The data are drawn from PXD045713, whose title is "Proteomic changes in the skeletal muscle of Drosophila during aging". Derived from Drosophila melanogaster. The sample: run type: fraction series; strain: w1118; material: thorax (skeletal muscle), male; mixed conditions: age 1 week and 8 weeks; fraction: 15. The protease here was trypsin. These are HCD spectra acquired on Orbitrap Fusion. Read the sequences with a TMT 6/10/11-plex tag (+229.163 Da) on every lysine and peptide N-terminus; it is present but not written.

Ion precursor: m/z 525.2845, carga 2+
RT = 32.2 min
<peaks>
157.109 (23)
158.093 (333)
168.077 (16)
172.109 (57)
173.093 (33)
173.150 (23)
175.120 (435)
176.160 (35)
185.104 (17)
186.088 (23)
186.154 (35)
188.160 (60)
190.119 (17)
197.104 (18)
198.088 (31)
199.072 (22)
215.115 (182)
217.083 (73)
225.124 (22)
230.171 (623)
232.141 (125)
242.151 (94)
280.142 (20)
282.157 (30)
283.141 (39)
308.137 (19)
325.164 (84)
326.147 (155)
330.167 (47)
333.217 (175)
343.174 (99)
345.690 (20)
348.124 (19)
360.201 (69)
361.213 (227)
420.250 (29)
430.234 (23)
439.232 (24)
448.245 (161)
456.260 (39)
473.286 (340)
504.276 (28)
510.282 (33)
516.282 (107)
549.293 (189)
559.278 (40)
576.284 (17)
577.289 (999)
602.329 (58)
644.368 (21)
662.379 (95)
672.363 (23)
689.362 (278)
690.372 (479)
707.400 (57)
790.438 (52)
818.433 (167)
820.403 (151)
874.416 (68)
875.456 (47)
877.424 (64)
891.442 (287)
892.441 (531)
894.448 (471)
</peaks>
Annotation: y1 at 175.120, y2 at 232.141, y3 at 360.201, y4 at 473.286, y5 at 602.329, y6 at 689.362, b1 at 361.213, b2 at 448.245, b3 at 577.289, b4 at 690.372, b5 at 818.433, b6 at 875.456, y1-H2O at 157.109, y1-NH3 at 158.093, y2-NH3 at 215.115, y3-NH3 at 343.174, y4-NH3 at 456.260, b2-H2O at 430.234, b3-H2O at 559.278, b4-H2O at 672.363, a1 at 333.217, a2 at 420.250, a3 at 549.293, a4 at 662.379, a5 at 790.438, parent-H2O++ at 516.282, int QG at 186.088, int SE-H2O at 199.072, int SE at 217.083, int LQ at 242.151, int SEL at 330.167, cleaved tag at 230.171
Likeliest peptide: MSELQGR (99%)
Molecular formula: C40[13C]4H77N12[15N]O14S; Matched intensity: 69%; Taxon: Drosophila melanogaster; Order taken from the database: none